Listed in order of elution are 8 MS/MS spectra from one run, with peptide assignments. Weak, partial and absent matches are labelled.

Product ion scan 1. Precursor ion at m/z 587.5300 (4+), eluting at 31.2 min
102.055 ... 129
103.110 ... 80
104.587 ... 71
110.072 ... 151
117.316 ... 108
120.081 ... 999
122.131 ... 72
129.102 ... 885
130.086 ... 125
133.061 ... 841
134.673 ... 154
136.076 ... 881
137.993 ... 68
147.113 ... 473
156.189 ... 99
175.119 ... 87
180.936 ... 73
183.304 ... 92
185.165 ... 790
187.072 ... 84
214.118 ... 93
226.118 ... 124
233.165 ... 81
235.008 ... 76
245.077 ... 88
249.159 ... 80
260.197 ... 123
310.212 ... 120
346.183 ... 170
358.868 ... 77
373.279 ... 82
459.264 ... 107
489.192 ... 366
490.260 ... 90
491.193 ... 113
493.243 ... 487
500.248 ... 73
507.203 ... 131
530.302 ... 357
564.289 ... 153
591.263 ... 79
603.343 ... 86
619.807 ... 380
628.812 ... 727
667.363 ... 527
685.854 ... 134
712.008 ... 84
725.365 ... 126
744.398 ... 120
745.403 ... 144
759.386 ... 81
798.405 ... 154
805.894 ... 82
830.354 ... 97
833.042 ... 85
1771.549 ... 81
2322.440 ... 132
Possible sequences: not identified

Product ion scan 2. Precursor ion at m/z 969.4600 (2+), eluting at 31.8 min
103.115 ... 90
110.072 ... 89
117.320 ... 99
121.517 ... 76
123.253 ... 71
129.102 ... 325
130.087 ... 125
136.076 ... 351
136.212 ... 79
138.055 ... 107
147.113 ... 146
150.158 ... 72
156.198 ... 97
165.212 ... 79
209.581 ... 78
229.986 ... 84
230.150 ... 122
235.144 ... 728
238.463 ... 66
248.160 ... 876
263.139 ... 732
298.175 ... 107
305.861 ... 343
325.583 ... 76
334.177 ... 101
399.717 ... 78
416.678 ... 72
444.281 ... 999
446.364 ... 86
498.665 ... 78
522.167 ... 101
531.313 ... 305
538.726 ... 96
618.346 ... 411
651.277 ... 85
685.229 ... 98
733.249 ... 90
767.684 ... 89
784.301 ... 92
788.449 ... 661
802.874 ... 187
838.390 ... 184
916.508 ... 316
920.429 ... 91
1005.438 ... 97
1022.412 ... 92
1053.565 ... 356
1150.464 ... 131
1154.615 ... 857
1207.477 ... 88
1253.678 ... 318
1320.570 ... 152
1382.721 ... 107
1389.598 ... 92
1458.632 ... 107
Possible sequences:
#1 VYAC[+119.0041]EVTHQGLSSPVTK - 0.40
Matched peaks: 110.072 is Imm-H; 129.102 is y_1-H2O; 130.087 is y_1-NH3; 136.076 is Imm-Y; 147.113 is y_1; 230.150 is y_2-H2O; 235.144 is a_2; 248.160 is y_2; 263.139 is b_2; 298.175 is internal-PVT; 334.177 is b_3; 444.281 is y_4; 522.167 is internal-AC[+119.0041]EV; 531.313 is y_5; 618.346 is y_6; 685.229 is b_5; 784.301 is b_6; 788.449 is y_8; 802.874 is y_14++; 838.390 is y_15++; 916.508 is y_9; 1022.412 is b_8; 1053.565 is y_10; 1150.464 is b_9; 1154.615 is y_11; 1207.477 is b_10; 1253.678 is y_12; 1320.570 is b_11; 1382.721 is y_13; 1389.598 is b_12-H2O

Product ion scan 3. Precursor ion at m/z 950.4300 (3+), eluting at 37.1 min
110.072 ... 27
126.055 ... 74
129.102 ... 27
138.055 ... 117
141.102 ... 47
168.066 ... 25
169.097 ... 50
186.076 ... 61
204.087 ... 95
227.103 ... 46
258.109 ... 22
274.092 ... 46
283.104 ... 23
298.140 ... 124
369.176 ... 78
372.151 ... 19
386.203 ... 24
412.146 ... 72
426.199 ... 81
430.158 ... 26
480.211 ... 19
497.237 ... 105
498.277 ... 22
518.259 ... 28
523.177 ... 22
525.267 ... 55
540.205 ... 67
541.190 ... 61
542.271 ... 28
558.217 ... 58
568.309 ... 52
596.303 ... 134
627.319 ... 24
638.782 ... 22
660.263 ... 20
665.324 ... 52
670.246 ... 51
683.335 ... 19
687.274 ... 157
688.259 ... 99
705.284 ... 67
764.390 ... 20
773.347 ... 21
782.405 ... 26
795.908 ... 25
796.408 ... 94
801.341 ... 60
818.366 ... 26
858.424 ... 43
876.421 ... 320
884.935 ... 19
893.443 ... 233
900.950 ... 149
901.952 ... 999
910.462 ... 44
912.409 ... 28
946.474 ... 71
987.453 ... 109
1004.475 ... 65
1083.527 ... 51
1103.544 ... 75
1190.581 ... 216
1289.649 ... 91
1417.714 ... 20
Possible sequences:
#1 LPECEADDGCPKPPEIAHGYVEHSVR with an M+1 precursor - 0.60
Matched peaks: 110.072 is Imm-H; 498.277 is y_4; 542.271 is y_9++; 627.319 is y_5; 795.908 is y_14++; 796.408 is y_14++ isotope; 912.409 is y_25+++; 946.474 is y_8; 1083.527 is y_9

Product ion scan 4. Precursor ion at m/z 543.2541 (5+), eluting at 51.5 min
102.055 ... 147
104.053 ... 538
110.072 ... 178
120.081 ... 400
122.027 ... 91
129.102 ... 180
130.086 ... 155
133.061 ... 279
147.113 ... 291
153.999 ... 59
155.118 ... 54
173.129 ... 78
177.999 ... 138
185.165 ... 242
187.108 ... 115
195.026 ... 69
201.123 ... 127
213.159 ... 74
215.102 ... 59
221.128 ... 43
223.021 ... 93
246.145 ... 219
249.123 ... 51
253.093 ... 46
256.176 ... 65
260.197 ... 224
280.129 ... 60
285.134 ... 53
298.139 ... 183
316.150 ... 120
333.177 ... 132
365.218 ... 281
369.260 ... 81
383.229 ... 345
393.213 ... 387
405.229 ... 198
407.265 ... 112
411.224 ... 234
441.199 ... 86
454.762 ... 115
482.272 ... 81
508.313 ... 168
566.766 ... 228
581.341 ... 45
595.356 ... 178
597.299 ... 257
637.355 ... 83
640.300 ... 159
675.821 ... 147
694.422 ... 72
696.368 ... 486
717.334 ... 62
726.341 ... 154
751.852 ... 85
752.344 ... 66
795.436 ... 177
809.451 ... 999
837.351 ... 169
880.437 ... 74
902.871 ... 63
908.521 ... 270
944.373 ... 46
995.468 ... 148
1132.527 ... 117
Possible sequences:
#1 LVRPEVDVMC[+119.0041]TAFHDNEETFLK - 0.40
Matched peaks: 102.055 is Imm-E; 104.053 is Imm-M; 110.072 is Imm-H; 120.081 is Imm-F; 129.102 is y_1-H2O; 130.086 is y_1-NH3; 147.113 is y_1; 185.165 is a_2; 187.108 is internal-VD-CO; 213.159 is b_2; 215.102 is internal-VD; 221.128 is internal-TF-CO; 246.145 is y_4-NH3++; 249.123 is internal-TF; 253.093 is internal-HD; 256.176 is internal-VR; 260.197 is y_2; 285.134 is internal-FH; 369.260 is b_3; 405.229 is b_7++; 407.265 is y_3; 441.199 is internal-PEVD; 454.762 is b_8++; 482.272 is internal-VRPE; 508.313 is y_4; 566.766 is y_9++; 595.356 is b_5; 637.355 is y_5; 640.300 is y_10++; 675.821 is y_11++; 694.422 is b_6; 717.334 is b_12++; 726.341 is y_12++; 809.451 is b_7; 837.351 is y_13++; 880.437 is y_7; 902.871 is y_14++; 908.521 is b_8; 995.468 is y_8; 1132.527 is y_9

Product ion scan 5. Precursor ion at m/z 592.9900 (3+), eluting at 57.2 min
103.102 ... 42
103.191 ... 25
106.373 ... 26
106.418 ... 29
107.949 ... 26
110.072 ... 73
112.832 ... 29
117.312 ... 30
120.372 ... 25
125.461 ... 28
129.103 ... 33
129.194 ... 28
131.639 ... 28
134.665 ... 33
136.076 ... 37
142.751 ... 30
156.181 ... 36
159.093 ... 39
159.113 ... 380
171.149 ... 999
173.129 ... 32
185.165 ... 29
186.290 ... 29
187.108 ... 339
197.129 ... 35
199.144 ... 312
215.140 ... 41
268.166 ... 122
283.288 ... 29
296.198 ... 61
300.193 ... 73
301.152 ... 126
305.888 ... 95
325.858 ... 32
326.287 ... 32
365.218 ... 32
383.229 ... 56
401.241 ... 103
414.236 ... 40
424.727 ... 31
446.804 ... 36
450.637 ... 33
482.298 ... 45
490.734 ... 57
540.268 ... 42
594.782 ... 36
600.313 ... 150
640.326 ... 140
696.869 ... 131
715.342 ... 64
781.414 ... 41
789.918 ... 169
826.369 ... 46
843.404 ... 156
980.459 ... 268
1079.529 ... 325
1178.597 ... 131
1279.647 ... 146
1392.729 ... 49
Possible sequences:
#1 VVSVLTVVHQDWLN[Ammonia-loss]GK - 0.60
Matched peaks: 110.072 is Imm-H; 129.103 is y_1-H2O; 159.093 is Imm-W; 171.149 is a_2; 187.108 is y_2-NH3; 197.129 is internal-LT-H2O; 199.144 is b_2; 215.140 is internal-LT; 268.166 is b_3-H2O; 300.193 is internal-SVL; 301.152 is y_3; 401.241 is internal-SVLT; 414.236 is y_4; 490.734 is y_8++; 540.268 is y_9++; 600.313 is y_5; 640.326 is y_11++; 696.869 is y_12++; 715.342 is y_6; 789.918 is y_14++; 826.369 is y_7-NH3; 843.404 is y_7; 980.459 is y_8; 1079.529 is y_9; 1178.597 is y_10; 1279.647 is y_11; 1392.729 is y_12

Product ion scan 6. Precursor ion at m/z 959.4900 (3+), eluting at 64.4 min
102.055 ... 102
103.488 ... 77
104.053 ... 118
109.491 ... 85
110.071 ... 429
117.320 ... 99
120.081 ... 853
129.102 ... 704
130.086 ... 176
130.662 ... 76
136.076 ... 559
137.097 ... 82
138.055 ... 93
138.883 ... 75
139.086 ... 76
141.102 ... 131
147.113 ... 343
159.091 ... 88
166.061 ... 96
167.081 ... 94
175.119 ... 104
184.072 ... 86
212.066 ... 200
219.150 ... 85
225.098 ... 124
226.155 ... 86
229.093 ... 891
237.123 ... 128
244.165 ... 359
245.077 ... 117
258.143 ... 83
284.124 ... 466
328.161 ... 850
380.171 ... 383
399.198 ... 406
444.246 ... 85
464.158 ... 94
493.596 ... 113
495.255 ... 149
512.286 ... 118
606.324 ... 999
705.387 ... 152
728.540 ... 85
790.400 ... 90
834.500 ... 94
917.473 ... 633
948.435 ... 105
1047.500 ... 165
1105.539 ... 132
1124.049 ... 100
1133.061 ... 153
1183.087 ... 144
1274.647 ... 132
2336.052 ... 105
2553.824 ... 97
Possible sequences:
#1 NNVALVGVMSHELGHVLGMPDVPFNTK with an M+1 precursor - 0.90
Stretches of unproven order: G7-L17, G18-M19, P20-D21, P23-T26
Matched peaks: 102.055 is Imm-E; 104.053 is Imm-M; 110.071 is Imm-H; 120.081 is Imm-F; 129.102 is y_1-H2O; 130.086 is y_1-NH3; 147.113 is y_1; 212.066 is b_2-NH3; 225.098 is internal-SH; 229.093 is b_2; 328.161 is b_3; 399.198 is b_4; 495.255 is b_5-NH3; 512.286 is b_5; 606.324 is y_5; 705.387 is y_6; 917.473 is y_8; 1105.539 is y_10; 1124.049 is y_21-H2O++; 1133.061 is y_21++; 1274.647 is y_24++

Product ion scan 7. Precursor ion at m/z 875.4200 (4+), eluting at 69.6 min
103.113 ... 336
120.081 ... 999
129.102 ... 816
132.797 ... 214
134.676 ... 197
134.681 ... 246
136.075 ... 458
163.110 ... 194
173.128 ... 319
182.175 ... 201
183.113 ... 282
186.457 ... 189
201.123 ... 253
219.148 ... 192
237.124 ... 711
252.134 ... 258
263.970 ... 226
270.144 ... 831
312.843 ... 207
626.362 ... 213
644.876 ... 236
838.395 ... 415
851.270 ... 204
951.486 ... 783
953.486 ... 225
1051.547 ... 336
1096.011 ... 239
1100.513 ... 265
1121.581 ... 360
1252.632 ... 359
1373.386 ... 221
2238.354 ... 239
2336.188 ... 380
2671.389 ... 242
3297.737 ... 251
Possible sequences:
#1 ISSIQATTAAGSGHPTSCCSAAEIMAVLFFHTMR with an M+2 precursor - 0.60
Matched peaks: 120.081 is Imm-F; 173.128 is a_2; 183.113 is b_2-H2O; 201.123 is b_2; 270.144 is b_3-H2O; 838.395 is y_6; 951.486 is y_7; 1121.581 is y_9; 1252.632 is y_10

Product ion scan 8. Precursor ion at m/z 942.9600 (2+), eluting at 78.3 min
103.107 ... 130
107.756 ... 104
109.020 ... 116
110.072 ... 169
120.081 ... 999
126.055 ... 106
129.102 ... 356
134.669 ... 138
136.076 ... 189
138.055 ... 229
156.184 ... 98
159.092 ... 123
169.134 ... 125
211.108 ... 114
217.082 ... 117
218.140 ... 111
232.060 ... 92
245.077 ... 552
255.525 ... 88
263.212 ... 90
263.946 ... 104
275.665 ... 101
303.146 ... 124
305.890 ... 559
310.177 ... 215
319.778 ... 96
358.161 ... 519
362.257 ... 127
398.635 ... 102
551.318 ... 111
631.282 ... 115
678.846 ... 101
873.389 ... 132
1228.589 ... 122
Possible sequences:
#1 EDLIWELLNQAQEHF - 0.90
Error: +0.0 ppm; Peptide ends: one end was not made by the enzyme; Stretches of unproven order: E1-D2, I4-W5, E6-L8, N9-Q10, A11-E13, H14-F15
Matched peaks: 110.072 is Imm-H; 120.081 is Imm-F; 159.092 is Imm-W; 217.082 is a_2; 245.077 is b_2; 303.146 is y_2; 358.161 is b_3; 631.282 is y_5; 873.389 is y_7; 1228.589 is y_10

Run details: Species of origin: Homo sapiens. Enzyme: trypsin. Which instrument? Q Exactive HF.